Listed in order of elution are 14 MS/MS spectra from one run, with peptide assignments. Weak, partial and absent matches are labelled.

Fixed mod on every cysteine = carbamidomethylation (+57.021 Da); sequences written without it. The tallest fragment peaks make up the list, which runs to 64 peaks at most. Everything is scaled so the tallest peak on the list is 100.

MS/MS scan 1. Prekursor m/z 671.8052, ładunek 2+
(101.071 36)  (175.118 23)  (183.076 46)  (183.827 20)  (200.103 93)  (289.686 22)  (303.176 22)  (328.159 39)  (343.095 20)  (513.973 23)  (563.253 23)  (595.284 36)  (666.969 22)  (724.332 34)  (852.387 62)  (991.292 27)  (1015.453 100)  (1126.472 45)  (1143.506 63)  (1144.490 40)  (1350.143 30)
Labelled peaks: 175.118 -> y1 +R, 303.176 -> y2 +Q, 595.284 -> y4 +EY, 724.332 -> y5 +E, 852.387 -> y6 +Q, 1015.453 -> y7 +Y, 1143.506 -> y8 +Q, 200.103 -> b2 +AQ, 328.159 -> b3 +Q, 1126.472 -> y8-NH3, 563.253 -> y8-H2O(2+), 183.076 -> b2-NH3, 101.071 -> Imm-Q
Suggested sequence: AQQYQEEYQR (prob. 99%)

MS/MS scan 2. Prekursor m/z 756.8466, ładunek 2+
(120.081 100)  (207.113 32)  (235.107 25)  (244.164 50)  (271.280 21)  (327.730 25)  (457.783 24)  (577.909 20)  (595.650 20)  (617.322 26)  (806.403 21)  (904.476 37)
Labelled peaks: 244.164 -> y2 +PK, 617.322 -> y6, 904.476 -> y9 +TSV, 235.107 -> b2 +FS, 207.113 -> a2, 120.081 -> Imm-F
Suggested sequence: FSDDGSTSVSGTQPK (prob. 90%)

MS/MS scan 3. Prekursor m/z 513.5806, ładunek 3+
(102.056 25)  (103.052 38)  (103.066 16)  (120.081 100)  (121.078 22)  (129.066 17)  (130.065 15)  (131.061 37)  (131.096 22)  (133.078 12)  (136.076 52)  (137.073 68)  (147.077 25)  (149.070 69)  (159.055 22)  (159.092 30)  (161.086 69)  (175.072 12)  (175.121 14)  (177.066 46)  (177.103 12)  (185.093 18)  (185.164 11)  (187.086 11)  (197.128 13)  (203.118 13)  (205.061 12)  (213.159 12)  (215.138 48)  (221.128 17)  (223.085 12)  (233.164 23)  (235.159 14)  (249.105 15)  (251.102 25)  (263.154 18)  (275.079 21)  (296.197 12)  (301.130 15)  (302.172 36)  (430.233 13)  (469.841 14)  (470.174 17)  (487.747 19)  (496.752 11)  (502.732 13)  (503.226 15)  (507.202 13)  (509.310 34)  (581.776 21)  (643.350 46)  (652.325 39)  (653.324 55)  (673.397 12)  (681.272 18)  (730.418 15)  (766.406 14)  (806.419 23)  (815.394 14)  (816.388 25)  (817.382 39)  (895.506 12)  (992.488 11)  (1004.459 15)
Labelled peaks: 673.397 -> y5, 730.418 -> y6 +G, 430.233 -> y7(2+) +E, 487.747 -> y8(2+) +D, 581.776 -> y10(2+) +GM, 102.056 -> Imm-E, 120.081 -> Imm-F
Suggested sequence: QTFGMDEGEQLRK (prob. 90%)

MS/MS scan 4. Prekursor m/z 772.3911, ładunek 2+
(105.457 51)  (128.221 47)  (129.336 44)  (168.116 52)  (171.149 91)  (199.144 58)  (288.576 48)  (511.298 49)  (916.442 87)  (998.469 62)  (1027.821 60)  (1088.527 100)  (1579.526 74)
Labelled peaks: 916.442 -> y8, 1088.527 -> y10 +TA, 199.144 -> b2 +VV, 171.149 -> a2
Suggested sequence: VVQETANNIDDAVR (prob. 60%)

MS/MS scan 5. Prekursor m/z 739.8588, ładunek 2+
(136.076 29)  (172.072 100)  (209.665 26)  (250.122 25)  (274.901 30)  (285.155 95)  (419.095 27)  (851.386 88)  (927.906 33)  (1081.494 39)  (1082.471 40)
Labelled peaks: 851.386 -> y7, 1081.494 -> y9 +TE, 172.072 -> b2 +GN, 285.155 -> b3 +L, 136.076 -> Imm-Y
Suggested sequence: GNLITEPDTYNNK (prob. 90%)

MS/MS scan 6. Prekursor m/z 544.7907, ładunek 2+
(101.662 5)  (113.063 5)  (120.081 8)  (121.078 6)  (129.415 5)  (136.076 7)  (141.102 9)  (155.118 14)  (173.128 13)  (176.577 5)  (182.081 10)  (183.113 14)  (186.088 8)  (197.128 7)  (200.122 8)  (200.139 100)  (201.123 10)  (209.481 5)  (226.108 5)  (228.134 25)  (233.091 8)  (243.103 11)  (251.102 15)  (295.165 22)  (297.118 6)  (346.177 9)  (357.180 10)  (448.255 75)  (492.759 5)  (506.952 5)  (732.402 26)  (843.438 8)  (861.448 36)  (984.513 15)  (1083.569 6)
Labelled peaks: 448.255 -> y4, 732.402 -> y7 +GQV, 861.448 -> y8 +E, 228.134 -> b2 +NL, 357.180 -> b3 +E, 843.438 -> y8-H2O, 200.139 -> a2, 186.088 -> internal GQ, 197.128 -> internal VP, 120.081 -> Imm-F
Suggested sequence: NLEGQVPGFK (prob. 90%)

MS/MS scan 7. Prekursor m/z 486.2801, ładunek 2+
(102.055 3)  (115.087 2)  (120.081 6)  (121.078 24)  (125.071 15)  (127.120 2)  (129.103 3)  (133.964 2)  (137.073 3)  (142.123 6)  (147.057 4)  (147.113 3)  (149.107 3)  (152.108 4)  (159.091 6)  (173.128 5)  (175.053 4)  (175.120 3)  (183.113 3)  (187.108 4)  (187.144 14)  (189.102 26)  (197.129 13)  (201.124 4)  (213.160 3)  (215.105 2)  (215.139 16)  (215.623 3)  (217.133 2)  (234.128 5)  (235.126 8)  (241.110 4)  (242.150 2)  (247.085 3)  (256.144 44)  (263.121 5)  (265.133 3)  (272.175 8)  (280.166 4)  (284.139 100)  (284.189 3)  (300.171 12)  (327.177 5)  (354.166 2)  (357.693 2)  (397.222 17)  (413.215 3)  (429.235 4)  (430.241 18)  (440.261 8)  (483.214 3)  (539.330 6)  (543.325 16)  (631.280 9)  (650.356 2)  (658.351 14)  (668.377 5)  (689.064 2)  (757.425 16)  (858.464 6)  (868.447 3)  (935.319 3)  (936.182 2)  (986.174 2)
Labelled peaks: 175.120 -> y1 +R, 430.241 -> y4 +PSA, 215.623 -> y4(2+), 543.325 -> y5 +L, 658.351 -> y6 +D, 757.425 -> y7 +V, 858.464 -> y8 +T, 215.139 -> b2 +LT, 429.235 -> b4 +VD, 413.215 -> y4-NH3, 197.129 -> b2-H2O, 187.144 -> a2
Suggested sequence: LTVDLPSAR (prob. 99%)

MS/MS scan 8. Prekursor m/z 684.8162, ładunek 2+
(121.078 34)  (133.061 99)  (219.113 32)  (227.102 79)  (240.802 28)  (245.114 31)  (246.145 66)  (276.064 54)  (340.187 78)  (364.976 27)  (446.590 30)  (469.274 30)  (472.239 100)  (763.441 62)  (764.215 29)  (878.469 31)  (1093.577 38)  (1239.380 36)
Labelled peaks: 763.441 -> y7, 878.469 -> y8 +D, 1093.577 -> y10 +NT, 276.064 -> b2 +DC
Suggested sequence: DCNTDTGAIFVR (prob. 90%)

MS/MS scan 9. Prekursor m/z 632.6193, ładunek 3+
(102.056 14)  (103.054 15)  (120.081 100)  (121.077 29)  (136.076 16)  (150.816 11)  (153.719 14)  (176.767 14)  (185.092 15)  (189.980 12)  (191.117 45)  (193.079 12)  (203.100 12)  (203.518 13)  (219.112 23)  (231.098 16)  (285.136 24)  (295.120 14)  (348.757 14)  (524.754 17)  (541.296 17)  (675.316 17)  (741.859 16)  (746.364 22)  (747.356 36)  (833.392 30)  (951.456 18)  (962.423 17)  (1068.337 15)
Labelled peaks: 675.316 -> y5, 746.364 -> y6 +A, 833.392 -> y7 +S, 962.423 -> y8 +E, 219.112 -> b2 +FA, 191.117 -> a2, 203.100 -> internal TE-CO, 231.098 -> internal TE, 102.056 -> Imm-E, 120.081 -> Imm-F, 136.076 -> Imm-Y
Suggested sequence: FATEADDALESAAHEYR (prob. 90%)

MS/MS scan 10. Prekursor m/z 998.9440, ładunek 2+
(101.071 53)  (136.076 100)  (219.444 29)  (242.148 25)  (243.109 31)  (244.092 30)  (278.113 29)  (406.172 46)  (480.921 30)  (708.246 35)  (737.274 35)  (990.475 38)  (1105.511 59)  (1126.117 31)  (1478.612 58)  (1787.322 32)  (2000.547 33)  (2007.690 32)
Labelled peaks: 990.475 -> y8, 1105.511 -> y9 +D, 1478.612 -> y12 +DEE, 278.113 -> b2 +YN, 406.172 -> b3 +Q, 242.148 -> internal QL, 243.109 -> internal NQ, 101.071 -> Imm-Q, 136.076 -> Imm-Y
Suggested sequence: YNQLDEEDLQEETGWK (prob. 90%)

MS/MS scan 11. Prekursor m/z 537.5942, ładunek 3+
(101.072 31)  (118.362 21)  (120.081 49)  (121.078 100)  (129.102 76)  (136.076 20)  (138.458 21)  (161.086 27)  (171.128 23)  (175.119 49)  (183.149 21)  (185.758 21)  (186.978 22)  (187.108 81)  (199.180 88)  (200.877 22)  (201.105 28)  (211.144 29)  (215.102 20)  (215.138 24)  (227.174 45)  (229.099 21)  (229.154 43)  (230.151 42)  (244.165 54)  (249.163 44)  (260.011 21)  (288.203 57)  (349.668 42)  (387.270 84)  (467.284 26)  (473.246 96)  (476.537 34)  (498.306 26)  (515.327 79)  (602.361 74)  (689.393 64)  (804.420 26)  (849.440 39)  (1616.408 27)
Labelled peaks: 175.119 -> y1 +R, 288.203 -> y2 +L, 387.270 -> y3 +V, 515.327 -> y4 +Q, 602.361 -> y5 +S, 689.393 -> y6 +S, 804.420 -> y7 +D, 211.144 -> b2 +LP, 498.306 -> y4-NH3, 183.149 -> a2, 101.072 -> Imm-Q, 120.081 -> Imm-F
Suggested sequence: LPMFGCTDSSQVLR (prob. 99%)

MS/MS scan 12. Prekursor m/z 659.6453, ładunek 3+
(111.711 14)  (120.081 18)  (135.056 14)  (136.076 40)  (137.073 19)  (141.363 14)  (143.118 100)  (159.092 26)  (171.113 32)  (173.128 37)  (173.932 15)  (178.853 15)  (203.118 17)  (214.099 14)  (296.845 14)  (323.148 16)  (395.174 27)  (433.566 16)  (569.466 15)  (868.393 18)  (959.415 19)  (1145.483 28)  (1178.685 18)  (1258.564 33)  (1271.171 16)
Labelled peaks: 959.415 -> y9, 1145.483 -> y11 +DA, 1258.564 -> y12 +I, 868.393 -> y16(2+), 171.113 -> b2 +GL, 143.118 -> a2, 136.076 -> Imm-Y, 159.092 -> Imm-W
Suggested sequence: GLAGYWAIDAAEDTAMHGK (prob. 90%)

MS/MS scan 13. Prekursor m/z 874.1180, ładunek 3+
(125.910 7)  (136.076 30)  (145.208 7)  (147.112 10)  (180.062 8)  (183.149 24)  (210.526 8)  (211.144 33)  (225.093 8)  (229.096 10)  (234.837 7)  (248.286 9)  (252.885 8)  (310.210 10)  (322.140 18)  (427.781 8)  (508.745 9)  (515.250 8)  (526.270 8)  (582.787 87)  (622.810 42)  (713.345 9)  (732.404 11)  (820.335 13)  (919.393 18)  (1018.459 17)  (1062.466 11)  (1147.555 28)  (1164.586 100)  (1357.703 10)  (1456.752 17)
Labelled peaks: 147.112 -> y1 +K, 732.404 -> y7, 1164.586 -> y11, 582.787 -> y11(2+), 322.140 -> b3 +TGY, 1147.555 -> b11, 622.810 -> b12(2+) +P, 1357.703 -> b13 +I, 1456.752 -> b14 +V, 508.745 -> b10-H2O(2+), 183.149 -> internal PL-CO, 211.144 -> internal PL, 310.210 -> internal PIV, 136.076 -> Imm-Y
Suggested sequence: TGYLGDKDSPLPIVPGYDCAGVVVK (prob. 90%)

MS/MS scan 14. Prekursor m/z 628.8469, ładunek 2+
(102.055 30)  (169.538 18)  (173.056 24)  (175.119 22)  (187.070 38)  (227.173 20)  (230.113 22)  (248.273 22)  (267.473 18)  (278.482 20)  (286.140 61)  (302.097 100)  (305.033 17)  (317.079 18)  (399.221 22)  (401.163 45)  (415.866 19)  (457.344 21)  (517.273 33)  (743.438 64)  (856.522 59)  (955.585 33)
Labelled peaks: 175.119 -> y1 +R, 517.273 -> y4 +ENV, 743.438 -> y6 +LL, 856.522 -> y7 +L, 955.585 -> y8 +V, 187.070 -> b2 +EG, 302.097 -> b3 +D, 401.163 -> b4 +V, 102.055 -> a1, 173.056 -> internal GD, 227.173 -> internal LL
Suggested sequence: EGDVLLLENVR (prob. 98%)

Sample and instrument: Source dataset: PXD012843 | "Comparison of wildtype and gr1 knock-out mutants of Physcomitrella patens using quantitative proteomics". The sample analysed here came from Physcomitrium patens. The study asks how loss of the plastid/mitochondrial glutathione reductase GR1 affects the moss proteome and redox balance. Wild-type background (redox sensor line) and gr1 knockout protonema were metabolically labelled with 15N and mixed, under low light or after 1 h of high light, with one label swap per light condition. Sample conditions: material: protonema; treatment: high light; time: 1 h; mixed genotypes: wild type background (plastid roGFP2 sensor line) and gr1 knockout. Digestion: trypsin. Fragment spectra were generated by HCD and measured on Q Exactive.